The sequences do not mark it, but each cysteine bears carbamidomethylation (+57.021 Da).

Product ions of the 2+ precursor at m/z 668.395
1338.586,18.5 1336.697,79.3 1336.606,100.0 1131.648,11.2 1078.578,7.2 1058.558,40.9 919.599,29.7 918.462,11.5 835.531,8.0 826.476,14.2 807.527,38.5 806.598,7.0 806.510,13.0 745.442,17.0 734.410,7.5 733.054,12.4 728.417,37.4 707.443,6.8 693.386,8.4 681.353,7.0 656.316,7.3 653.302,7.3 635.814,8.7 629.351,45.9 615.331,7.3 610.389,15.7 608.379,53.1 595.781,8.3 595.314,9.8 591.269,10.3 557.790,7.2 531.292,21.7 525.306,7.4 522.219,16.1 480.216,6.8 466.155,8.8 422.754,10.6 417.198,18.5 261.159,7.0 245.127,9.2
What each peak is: {"y6": 608.379, "y7 +V": 707.443, "y8 +V": 806.510, "y9 +I": 919.599, "b3 +DSK(hib)": 417.198, "b5 +IV": 629.351, "b6 +V": 728.417}
Best match: DSK(hib)IVVPPLPGK, 35%
Precursor neutral mass: 1334.775 Da

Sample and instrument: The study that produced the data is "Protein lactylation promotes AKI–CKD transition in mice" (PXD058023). The sample was obtained from Mus musculus. The sample: material: kidney. The peptides result from digestion with trypsin. Acquisition was done on timsTOF Pro. Note that fragments of known charge are reported as if singly charged.